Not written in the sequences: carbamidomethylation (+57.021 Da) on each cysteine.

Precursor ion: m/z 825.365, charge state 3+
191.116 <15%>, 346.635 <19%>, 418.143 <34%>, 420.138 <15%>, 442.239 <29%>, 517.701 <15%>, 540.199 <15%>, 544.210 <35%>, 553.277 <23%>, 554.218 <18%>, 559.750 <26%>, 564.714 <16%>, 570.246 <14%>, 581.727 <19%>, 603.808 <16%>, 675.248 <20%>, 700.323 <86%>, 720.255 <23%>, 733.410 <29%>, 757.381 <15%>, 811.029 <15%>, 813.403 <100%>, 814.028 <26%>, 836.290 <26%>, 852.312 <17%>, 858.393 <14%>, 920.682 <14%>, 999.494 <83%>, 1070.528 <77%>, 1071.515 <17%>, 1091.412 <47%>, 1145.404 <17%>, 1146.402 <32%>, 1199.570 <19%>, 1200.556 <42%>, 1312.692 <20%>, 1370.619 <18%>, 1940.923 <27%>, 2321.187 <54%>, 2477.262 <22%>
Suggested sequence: CQMNWDQQALEAWLEESAHK (secure, 99%)
Chemical formula: C106H156N30O35S2; Theoretical neutral mass: 2473.0791 Da; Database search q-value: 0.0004; Protein: Coiled-coil domain-containing protein 39 (Ccdc39, Q9D5Y1); Protein's organism: Mus musculus; Order taken from the database: C1-M3, D6-Q8, A9-L10, S17-K20
Marked peaks: {"420.138": "b(3)", "442.239": "y(4)", "553.277": "y(5)-18", "700.323": "y(6)", "720.255": "b(5)", "813.403": "y(7)", "999.494": "y(8)", "1070.528": "y(9)", "1091.412": "b(8)", "1145.404": "b(9)-17", "1199.570": "y(10)", "1940.923": "y(16)"}

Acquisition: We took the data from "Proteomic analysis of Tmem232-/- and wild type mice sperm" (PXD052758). Material from Mus musculus was analysed. Sample conditions: material: sperm from caudal epididymis; time: 8 weeks old; multiplexed genotypes: Tmem232 knockout and wild type. Proteolysis was carried out with trypsin. MS instrument: timsTOF Pro. Processing: isotope clusters collapsed and converted to charge 1; other peaks left as measured.